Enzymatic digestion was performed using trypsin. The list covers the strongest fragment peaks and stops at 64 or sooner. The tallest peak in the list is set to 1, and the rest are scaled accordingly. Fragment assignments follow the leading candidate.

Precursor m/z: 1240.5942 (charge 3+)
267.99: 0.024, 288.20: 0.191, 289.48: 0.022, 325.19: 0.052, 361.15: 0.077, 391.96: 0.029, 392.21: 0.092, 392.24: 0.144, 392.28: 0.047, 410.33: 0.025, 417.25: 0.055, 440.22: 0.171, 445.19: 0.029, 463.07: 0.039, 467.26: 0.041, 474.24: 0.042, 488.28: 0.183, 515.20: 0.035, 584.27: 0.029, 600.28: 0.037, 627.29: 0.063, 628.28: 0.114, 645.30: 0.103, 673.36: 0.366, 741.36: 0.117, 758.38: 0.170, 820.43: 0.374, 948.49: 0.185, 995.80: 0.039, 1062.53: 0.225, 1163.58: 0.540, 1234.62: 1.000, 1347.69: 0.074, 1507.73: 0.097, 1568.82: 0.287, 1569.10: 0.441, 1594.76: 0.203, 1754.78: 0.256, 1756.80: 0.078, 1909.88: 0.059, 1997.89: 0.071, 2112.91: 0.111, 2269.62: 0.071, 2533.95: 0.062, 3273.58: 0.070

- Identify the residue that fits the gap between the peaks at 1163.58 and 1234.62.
  Gap of 71.04 observed, consistent with residue mass 71.04 for alanine (A).

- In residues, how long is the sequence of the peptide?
  34 residues long.

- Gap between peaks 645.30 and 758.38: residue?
  For a gap of 113.08, the match is leucine or isoleucine (L/I), with residue mass 113.08.

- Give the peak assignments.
  288.20 [y2+]; 417.25 [y3+]; 488.28 [y4+]; 673.36 [y6+]; 820.43 [y7+]; 948.49 [y8+]; 1062.53 [y9+]; 1163.58 [y10+]; 1234.62 [y11+]; 1347.69 [y12+]; 1507.73 [y13+]; 1594.76 [y14+]; 1754.78 [y15+]; 445.19 [b4+]; 645.30 [b6+]; 758.38 [b7+]; 515.20 [b5-NH3+]; 627.29 [b6-H2O+]; 628.28 [b6-NH3+]; 741.36 [b7-NH3+]; 325.19 [internal PNI]; 361.15 [internal C(cam)SL]; 440.22 [internal PNID]; 474.24 [internal C(cam)SLI]; 584.27 [internal PNIDSG]

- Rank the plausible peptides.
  {"ANVC(cam)SLILDTPVPNIDSGVC(cam)SC(cam)IATNQFGQAELR": 0.90}